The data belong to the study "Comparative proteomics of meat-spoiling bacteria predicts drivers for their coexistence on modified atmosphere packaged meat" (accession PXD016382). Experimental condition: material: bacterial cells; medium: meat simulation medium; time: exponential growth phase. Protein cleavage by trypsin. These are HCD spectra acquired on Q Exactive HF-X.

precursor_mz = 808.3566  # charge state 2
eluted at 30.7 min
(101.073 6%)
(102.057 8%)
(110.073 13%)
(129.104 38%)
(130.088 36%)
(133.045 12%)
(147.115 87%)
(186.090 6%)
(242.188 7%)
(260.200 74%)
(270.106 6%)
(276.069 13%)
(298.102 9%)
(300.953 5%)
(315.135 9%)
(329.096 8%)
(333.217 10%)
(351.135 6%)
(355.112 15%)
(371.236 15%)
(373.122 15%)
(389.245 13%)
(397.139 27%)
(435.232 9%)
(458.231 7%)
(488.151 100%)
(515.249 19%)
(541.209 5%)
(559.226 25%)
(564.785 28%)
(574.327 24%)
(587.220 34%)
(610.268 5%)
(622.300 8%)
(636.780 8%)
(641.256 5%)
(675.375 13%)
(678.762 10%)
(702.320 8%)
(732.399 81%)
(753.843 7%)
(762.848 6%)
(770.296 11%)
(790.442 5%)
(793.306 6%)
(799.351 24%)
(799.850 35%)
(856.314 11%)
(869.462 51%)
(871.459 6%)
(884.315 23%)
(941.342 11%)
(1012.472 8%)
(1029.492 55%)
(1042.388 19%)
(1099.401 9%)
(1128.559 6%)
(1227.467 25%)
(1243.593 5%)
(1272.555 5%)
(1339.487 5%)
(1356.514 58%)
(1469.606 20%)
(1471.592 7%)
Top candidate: [Gln->pyro-Glu]-QTC[Carbamidomethyl]DVC[Carbamidomethyl]HGTGQEIK (confidence 0.99)
Mods: cyclisation to pyroglutamate on the N-terminus, carbamidomethylation on C3 and carbamidomethylation on C6 | Elemental formula: C64H102N20O25S2 | Calculated mass: 1614.6766 Da | Mass error: +13.6 ppm | Explained intensity: 89% | Bond coverage: 12 of 13 | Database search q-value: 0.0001
Identified fragments:
* 147.12 = y1
* 260.20 = y2
* 389.25 = y3
* 574.33 = y5
* 675.38 = y6
* 732.40 = y7
* 869.46 = y8
* 435.23 = y8 2+
* 1029.49 = y9
* 515.25 = y9 2+
* 1128.56 = y10
* 564.79 = y10 2+
* 1243.59 = y11
* 622.30 = y11 2+
* 702.32 = y12 2+
* 373.12 = b3
* 488.15 = b4
* 587.22 = b5
* 884.32 = b7
* 941.34 = b8
* 1042.39 = b9
* 1099.40 = b10
* 1227.47 = b11
* 1356.51 = b12
* 678.76 = b12 2+
* 1469.61 = b13
* 129.10 = y1-H2O
* 130.09 = y1-NH3
* 242.19 = y2-H2O
* 371.24 = y3-H2O
* 1012.47 = y9-NH3
* 355.11 = b3-H2O
* 1339.49 = b12-NH3
* 559.23 = a5
* 856.31 = a7
* 799.35 = precursor-H2O 2+
* 799.85 = precursor-NH3 2+
* 186.09 = GQ internal
* 270.11 = C[Carbamidomethyl]H-CO internal
* 276.07 = C[Carbamidomethyl]D internal
* 298.10 = C[Carbamidomethyl]H internal
* 315.14 = GQE internal
* 101.07 = Q immonium
* 102.06 = E immonium
* 110.07 = H immonium
* 133.05 = C(cam) immonium